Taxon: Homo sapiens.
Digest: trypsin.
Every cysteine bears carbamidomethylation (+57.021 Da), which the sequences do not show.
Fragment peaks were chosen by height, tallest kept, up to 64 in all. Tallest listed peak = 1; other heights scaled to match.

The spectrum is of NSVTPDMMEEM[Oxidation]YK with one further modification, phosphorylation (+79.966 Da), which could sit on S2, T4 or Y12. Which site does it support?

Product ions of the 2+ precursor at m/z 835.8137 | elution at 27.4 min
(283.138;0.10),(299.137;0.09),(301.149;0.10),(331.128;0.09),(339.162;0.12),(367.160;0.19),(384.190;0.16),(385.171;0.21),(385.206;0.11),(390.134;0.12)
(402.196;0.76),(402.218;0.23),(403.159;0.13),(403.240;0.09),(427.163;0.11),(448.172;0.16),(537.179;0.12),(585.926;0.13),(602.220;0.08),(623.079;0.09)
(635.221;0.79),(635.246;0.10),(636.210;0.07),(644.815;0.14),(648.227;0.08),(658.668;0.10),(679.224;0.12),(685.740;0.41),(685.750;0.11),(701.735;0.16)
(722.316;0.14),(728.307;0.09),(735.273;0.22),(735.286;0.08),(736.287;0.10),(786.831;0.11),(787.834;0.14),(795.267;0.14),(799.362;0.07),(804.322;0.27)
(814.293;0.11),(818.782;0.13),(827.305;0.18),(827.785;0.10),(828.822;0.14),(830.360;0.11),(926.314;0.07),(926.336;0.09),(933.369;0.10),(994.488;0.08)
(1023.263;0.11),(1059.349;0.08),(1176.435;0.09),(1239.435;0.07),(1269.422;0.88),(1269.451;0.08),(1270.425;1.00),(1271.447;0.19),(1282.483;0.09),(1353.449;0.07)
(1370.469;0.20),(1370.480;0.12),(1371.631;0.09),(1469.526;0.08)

The fragment evidence, b4 at 402.196, y9^2 at 635.221 and y9 at 1269.422, agrees with Y12 but not with T4. There is a fit between b4 at 402.196, y9^2 at 635.221 and y9 at 1269.422 and Y12, and none between b4 at 402.196, y9^2 at 635.221 and y9 at 1269.422 and S2. Site: Y12. Peptide: NSVTPDMMEEM[Oxidation]Y[Phospho]K.

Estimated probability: 99%
Matched peaks: 283.138: b3-H2O | 301.149: b3 | 384.190: b4-H2O | 385.171: b4-NH3 | 385.206: SVTP internal | 390.134: MEE internal | 402.196: b4 | 537.179: y3 | 602.220: y4-CH4SO | 635.221: y9^2 | 685.740: y10^2 | 735.273: y11^2 | 786.831: precursor-H3PO4^2 | 795.267: y5 | 827.305: precursor-NH3^2 | 926.314: y6 | 1269.422: y9 | 1270.425: y9 M+1 | 1353.449: y10-NH3 | 1370.469: y10 | 1469.526: y11